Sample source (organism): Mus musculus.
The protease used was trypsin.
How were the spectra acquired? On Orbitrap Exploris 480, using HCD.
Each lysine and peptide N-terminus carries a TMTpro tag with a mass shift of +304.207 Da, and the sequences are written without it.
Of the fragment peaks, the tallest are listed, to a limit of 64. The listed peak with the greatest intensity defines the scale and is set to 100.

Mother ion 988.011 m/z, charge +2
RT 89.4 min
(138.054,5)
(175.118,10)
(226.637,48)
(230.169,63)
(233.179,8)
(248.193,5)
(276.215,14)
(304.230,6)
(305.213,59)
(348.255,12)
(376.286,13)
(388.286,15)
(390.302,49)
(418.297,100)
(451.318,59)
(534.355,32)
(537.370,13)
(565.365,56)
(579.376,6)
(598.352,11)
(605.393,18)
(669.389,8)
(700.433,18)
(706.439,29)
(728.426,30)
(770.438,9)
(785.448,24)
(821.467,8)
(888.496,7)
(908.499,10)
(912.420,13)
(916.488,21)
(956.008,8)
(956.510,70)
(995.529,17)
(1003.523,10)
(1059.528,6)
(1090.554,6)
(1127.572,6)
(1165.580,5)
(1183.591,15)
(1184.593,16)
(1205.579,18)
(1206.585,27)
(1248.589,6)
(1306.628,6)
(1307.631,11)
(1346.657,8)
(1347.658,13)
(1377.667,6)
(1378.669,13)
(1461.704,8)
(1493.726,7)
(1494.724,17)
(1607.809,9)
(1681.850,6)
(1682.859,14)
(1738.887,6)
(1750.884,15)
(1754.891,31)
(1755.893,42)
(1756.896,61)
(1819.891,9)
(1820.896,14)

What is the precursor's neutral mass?
Taking the proton mass 1.00728 off the m/z and then multiplying by 2 gives 1974.007 Da.

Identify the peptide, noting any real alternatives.
LFYGMSSDTAM[Oxidation]K (99%)

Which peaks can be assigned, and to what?
451.318: y1; 598.352: y2; 669.389: y3; 770.438: y4; 1059.528: y7; 418.297: b1; 565.365: b2; 728.426: b3; 785.448: b4; 916.488: b5; 1003.523: b6; 1090.554: b7; 1205.579: b8; 1306.628: b9; 1377.667: b10; 534.355: y2-64; 605.393: y3-64; 706.439: y4-64; 821.467: y5-64; 908.499: y6-64; 995.529: y7-64; 1183.591: y9-64; 1346.657: y10-64; 1493.726: y11-64; 390.302: a1; 537.370: a2; 700.433: a3; 888.496: a5; 956.008: parent-64(2+); 305.213: tag ion; 1184.593: y9-64+i; 1347.658: y10-64+i

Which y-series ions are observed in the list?
y1, y2, y3, y4 and y7.

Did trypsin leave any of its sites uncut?
Zero.

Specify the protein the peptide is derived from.
GMP reductase 1 (Gmpr, Q9DCZ1), residues 265 to 276.